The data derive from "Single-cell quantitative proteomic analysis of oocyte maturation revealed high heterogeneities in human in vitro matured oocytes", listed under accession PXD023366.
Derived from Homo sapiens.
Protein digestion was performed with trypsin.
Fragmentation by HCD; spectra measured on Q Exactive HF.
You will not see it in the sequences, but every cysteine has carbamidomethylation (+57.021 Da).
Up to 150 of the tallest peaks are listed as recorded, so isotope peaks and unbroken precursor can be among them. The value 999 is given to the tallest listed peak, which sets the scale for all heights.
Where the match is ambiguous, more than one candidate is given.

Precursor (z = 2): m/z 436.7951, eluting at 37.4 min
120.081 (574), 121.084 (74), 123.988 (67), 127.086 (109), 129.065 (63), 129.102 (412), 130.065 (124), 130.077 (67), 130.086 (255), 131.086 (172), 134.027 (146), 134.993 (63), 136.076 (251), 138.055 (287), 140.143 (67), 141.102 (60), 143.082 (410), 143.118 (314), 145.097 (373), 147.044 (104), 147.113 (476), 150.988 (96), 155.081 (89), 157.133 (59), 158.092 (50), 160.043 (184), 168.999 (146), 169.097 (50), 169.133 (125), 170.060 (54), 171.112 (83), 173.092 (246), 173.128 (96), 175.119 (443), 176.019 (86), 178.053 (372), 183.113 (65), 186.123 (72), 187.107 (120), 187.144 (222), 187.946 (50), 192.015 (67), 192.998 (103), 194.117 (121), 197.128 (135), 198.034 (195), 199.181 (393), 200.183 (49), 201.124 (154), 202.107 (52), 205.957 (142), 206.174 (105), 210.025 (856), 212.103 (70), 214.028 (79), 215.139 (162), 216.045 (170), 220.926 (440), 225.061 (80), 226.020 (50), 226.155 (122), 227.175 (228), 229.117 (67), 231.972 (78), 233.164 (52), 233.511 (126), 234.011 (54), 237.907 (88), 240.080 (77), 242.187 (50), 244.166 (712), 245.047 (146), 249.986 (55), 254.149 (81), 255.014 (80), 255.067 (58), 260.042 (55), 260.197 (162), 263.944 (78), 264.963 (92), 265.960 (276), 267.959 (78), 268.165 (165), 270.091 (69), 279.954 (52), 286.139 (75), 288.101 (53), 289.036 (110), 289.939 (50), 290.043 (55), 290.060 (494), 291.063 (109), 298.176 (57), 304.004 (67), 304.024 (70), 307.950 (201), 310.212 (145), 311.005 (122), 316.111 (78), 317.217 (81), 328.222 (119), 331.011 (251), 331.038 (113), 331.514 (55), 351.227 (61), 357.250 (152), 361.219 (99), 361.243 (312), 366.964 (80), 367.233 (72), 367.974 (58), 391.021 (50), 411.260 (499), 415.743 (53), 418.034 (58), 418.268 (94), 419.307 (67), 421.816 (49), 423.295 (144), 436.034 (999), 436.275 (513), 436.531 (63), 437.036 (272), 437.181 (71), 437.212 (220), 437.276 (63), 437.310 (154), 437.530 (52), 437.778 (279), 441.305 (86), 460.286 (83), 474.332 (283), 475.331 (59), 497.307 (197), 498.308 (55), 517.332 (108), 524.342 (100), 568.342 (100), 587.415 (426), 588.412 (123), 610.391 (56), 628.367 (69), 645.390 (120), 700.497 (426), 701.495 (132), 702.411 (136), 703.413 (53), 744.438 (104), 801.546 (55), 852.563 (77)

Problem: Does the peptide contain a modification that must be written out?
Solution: No.

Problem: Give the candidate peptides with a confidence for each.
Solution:
- ATLLITIK (0.99)

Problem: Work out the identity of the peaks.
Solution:
y(1)-H2O 129.102
y(1)-NH3 130.086
a(2) 145.097
y(1) 147.113
b(2)-H2O 155.081
b(2) 173.092
y(2)-H2O 242.187
y(2) 260.197
b(3)-H2O 268.165
y(3) 361.243
y(4) 474.332
y(4)+i 475.331
y(5) 587.415
y(6) 700.497
y(6)+i 701.495
y(7) 801.546

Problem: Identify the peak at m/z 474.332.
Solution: At m/z 474.332: y(4), corresponding to the last 4 residues (ITIK), charge 1+.